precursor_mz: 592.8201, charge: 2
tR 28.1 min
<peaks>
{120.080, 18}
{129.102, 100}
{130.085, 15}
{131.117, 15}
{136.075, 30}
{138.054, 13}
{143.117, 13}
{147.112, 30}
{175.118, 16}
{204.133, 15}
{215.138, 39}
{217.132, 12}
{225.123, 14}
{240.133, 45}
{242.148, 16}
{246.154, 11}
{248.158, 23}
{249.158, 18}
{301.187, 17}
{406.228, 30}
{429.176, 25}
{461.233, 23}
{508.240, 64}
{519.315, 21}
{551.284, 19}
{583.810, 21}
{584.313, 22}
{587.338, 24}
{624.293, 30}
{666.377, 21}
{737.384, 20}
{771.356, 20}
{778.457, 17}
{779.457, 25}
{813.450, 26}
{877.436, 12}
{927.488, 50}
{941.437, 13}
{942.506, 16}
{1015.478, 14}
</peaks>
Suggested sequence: EKNFFIGTTK (almost certain, 99%)
Mods: none; Mass error: +1.6 ppm; Cleavages seen: 7 of 9; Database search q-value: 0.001; Protein: Actin-related protein 4 (swsn-6, Q9N4N4); Position in protein: 71-80; Organism: Caenorhabditis elegans; Precursor neutral mass: 1183.626 Da; Residues the ladder does not order: E1-K2, G7-T8
Peak labels:
<peaks>
{120.080, 18} "F immonium"
{129.102, 100} "y1-H2O"
{130.085, 15} "y1-NH3"
{131.117, 15} "n/a"
{136.075, 30} "n/a"
{138.054, 13} "n/a"
{143.117, 13} "n/a"
{147.112, 30} "y1"
{175.118, 16} "n/a"
{204.133, 15} "n/a"
{215.138, 39} "n/a"
{217.132, 12} "n/a"
{225.123, 14} "n/a"
{240.133, 45} "b2-H2O"
{242.148, 16} "n/a"
{246.154, 11} "n/a"
{248.158, 23} "y2"
{249.158, 18} "n/a"
{301.187, 17} "n/a"
{406.228, 30} "y4"
{429.176, 25} "n/a"
{461.233, 23} "n/a"
{508.240, 64} "n/a"
{519.315, 21} "y5"
{551.284, 19} "n/a"
{583.810, 21} "prec-H2O²⁺"
{584.313, 22} "prec-H2O²⁺+i"
{587.338, 24} "n/a"
{624.293, 30} "n/a"
{666.377, 21} "y6"
{737.384, 20} "n/a"
{771.356, 20} "n/a"
{778.457, 17} "n/a"
{779.457, 25} "n/a"
{813.450, 26} "y7"
{877.436, 12} "n/a"
{927.488, 50} "y8"
{941.437, 13} "n/a"
{942.506, 16} "n/a"
{1015.478, 14} "n/a"
</peaks>

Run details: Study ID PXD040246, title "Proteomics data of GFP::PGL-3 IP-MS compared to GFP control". Species: Caenorhabditis elegans. The proteins underwent trypsin digestion. The measurements used Orbitrap Exploris 480 as the mass spectrometer and HCD for fragmentation.